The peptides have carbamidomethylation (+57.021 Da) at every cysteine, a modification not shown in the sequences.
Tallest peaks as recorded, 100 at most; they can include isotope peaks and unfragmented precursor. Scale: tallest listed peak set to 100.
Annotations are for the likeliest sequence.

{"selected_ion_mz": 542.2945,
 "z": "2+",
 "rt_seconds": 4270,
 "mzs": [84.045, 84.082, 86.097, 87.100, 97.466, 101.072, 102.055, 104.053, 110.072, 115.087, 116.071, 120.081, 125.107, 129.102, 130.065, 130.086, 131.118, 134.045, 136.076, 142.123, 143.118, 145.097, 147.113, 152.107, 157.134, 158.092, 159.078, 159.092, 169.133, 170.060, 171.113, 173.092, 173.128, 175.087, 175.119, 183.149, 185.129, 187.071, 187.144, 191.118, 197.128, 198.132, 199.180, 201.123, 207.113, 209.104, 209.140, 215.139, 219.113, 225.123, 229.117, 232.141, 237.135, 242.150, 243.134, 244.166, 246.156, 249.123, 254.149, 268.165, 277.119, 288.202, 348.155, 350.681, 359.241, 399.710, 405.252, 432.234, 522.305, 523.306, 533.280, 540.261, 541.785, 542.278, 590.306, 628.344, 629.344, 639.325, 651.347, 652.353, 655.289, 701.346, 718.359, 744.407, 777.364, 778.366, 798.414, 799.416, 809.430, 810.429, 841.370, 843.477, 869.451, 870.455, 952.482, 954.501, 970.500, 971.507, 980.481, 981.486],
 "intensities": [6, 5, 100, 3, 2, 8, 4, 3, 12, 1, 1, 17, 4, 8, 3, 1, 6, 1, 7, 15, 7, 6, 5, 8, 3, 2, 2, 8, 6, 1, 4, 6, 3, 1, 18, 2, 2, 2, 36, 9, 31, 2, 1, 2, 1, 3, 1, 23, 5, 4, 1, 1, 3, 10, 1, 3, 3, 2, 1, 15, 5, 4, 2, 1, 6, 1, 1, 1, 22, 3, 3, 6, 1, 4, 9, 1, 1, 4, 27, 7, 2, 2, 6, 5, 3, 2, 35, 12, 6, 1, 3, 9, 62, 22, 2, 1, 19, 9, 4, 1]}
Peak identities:
- y(1) +R, 175.12
- y(2) +L, 288.20
- y(3) +A, 359.24
- y(4) +Y, 522.31
- y(5) +E, 651.35
- y(6) +F, 798.41
- y(6)^2, 399.71
- y(7) +A, 869.45
- y(8) +T, 970.50
- b(2) +LT, 215.14
- y(1)-17, 158.09
- y(8)-18, 952.48
- b(2)-18, 197.13
- b(3)-18, 268.17
- a(2), 187.14
- int. TA-28, 145.10
- int. AL-28, 157.13
- int. TA, 173.09
- int. AL, 185.13
- int. AF-28, 191.12
- int. AF, 219.11
- int. FE-28, 249.12
- int. FE, 277.12
- int. AFE, 348.16
- imm(E-18), 84.05
- imm(L/I), 86.10
- imm(E), 102.06
- imm(F), 120.08
- imm(Y), 136.08
- imm(L/I) 13C, 87.10
- b(2)-18 13C, 198.13
- y(4) 13C, 523.31
- y(5) 13C, 652.35
- y(6) 13C, 799.42
- y(7) 13C, 870.46
- y(8) 13C, 971.51
First choice: LTAFEYALR, 0.99
Modifications: none
Chemical formula: C51H78N12O14
Calculated monoisotopic mass: 1082.5760 Da
Matched intensity: 70%
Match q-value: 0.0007
Order not shown by the fragments: none

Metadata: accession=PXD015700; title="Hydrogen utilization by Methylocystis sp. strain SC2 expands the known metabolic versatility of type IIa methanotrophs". organism=Methylocystis hydrogenophila. Experimental condition: strain: SC2; material: cells. The sample was digested using trypsin. The experiment used Q Exactive as its mass spectrometer.